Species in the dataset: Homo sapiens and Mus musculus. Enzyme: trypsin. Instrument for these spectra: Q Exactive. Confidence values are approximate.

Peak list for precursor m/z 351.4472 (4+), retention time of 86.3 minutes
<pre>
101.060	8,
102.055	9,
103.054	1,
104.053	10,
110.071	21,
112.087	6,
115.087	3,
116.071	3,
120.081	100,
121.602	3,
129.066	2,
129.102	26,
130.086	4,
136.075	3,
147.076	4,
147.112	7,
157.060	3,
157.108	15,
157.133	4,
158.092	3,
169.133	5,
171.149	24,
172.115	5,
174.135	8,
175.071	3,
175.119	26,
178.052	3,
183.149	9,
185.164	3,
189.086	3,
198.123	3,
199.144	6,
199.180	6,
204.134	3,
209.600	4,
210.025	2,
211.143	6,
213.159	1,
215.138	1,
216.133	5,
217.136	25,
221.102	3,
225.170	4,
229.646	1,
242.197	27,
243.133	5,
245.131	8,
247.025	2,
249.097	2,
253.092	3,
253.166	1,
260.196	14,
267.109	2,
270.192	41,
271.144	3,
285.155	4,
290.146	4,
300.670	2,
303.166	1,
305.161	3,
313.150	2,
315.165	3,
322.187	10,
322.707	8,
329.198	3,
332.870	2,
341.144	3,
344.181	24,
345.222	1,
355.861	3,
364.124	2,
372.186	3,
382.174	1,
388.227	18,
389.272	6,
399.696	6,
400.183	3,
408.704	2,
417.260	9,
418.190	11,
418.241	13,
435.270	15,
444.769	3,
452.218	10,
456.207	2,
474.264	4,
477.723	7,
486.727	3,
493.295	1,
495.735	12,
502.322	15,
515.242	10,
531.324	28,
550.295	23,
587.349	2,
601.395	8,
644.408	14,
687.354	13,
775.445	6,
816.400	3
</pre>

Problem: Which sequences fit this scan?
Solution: {"SKSDPIMLLKDR": 0.99}

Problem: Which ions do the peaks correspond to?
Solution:
y1 +R 175.119
y2 +D 290.146
y3 +K 418.241
y4 +L 531.324
y5 +L 644.408
y5++ 322.707
y6 +M 775.445
y6++ 388.227
y7++ +I 444.769
y8++ +P 493.295
y8+++ 329.198
b2 +SK 216.133
b3 +S 303.166
b4 +D 418.190
b4++ 209.600
b5 +P 515.242
y1-H2O 157.108
y1-NH3 158.092
b2-H2O 198.123
b3-H2O 285.155
b4-H2O 400.183
imm(M) 104.053
imm(R-NH3) 112.087
Apparently also in the isolation window: RIFSSEHDIFR/4 at m/z 352.43, with b2 270.192, y2 322.187, b3 417.260, y3 435.270, y4 550.295, y5 687.354, y6 816.400